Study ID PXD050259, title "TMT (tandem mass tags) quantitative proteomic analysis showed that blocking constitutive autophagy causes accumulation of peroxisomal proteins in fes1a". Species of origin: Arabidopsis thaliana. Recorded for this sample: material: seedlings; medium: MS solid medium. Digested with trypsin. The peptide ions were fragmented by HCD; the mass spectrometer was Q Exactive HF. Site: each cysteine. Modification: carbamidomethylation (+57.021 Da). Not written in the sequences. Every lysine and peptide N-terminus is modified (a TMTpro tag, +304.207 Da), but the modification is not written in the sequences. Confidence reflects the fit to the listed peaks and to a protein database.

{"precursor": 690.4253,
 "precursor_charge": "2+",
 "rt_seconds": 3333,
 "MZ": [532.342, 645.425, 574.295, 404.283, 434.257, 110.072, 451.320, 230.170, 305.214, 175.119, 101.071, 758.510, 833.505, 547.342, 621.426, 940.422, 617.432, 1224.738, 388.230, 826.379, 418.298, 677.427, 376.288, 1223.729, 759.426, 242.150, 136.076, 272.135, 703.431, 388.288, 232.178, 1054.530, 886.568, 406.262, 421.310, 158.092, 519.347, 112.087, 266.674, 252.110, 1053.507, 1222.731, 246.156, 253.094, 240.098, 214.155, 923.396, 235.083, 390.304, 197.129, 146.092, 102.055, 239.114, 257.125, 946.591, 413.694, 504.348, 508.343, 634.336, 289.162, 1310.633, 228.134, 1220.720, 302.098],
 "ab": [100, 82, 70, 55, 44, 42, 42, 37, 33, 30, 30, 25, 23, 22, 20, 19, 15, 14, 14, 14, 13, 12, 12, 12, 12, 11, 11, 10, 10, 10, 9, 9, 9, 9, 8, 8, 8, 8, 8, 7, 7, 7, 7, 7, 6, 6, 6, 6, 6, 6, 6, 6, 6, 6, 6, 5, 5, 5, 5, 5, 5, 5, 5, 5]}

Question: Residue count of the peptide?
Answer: The peptide is 7 residues long.

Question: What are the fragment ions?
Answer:
451.320: y1
621.426: y3
833.505: y5
946.591: y6
434.257: b1
547.342: b2
759.426: b4
406.262: a1
519.347: a2
102.055: immonium E
305.214: intact tag

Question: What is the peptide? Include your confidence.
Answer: ELPDGLK [fairly high]
Looks chimeric with: VQIIQQINHDGEVNR (3+), giving y1 175.119, y2 289.162, y3 388.230, b2 532.342, y5 574.295, b3 645.425, b4 758.510, y7 826.379, b5 886.568, y8 940.422, y9 1053.507